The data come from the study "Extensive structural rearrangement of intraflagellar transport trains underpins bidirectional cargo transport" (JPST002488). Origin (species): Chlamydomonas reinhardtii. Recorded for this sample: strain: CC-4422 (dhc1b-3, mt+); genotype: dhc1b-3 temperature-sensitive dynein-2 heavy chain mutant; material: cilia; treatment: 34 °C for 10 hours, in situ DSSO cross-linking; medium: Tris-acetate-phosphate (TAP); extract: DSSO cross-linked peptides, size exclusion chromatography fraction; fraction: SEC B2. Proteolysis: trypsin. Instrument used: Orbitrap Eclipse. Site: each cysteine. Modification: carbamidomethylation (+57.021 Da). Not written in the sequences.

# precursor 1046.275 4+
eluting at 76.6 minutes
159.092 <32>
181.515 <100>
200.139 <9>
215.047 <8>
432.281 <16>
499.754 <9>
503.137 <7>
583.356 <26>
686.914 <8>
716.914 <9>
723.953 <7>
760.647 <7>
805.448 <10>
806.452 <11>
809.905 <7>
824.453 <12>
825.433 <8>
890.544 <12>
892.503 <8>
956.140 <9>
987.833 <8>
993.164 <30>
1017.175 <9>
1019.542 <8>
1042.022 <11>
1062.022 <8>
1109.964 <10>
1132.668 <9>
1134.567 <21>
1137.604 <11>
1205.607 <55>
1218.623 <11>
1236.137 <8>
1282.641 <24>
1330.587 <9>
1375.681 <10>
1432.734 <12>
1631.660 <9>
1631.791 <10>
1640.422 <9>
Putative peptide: VGLKGQPPILEGELSEPVKADDCMWNIADDVMELTLAK
Conf.: 0.90
Other possibilities: -
Formula: C183H297N45O60S3 | Monoisotopic mass: 4181.0735 Da | Share of listed intensity explained: 51% | Cleavages seen: 11 of 37 | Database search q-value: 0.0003 | From protein: CS domain-containing protein (CHLRE_17g711650v5, A0A2K3CPM2) | Species: Chlamydomonas reinhardtii | Precursor neutral mass: 4181.071 Da | Order not fixed by the main ion series: V1-Q6, P7-I9, L10-E11, G12-E16, P17-M24, N26-I27, D30-V31, M32-L34, T35-K38
Fragment annotation:
159.092 <32> (imm(W))
181.515 <100> (?)
200.139 <9> (y2-H2O)
215.047 <8> (?)
432.281 <16> (y4)
499.754 <9> (?)
503.137 <7> (?)
583.356 <26> (b6)
686.914 <8> (?)
716.914 <9> (?)
723.953 <7> (?)
760.647 <7> (?)
805.448 <10> (y7)
806.452 <11> (?)
809.905 <7> (y14^2)
824.453 <12> (b16^2)
825.433 <8> (?)
890.544 <12> (b9)
892.503 <8> (?)
956.140 <9> (?)
987.833 <8> (?)
993.164 <30> (b27^3)
1017.175 <9> (?)
1019.542 <8> (y9)
1042.022 <11> (parent-NH3^4)
1062.022 <8> (?)
1109.964 <10> (?)
1132.668 <9> (b11)
1134.567 <21> (y10)
1137.604 <11> (?)
1205.607 <55> (y11)
1218.623 <11> (?)
1236.137 <8> (?)
1282.641 <24> (b24^2)
1330.587 <9> (?)
1375.681 <10> (b25^2)
1432.734 <12> (y13)
1631.660 <9> (?)
1631.791 <10> (?)
1640.422 <9> (?)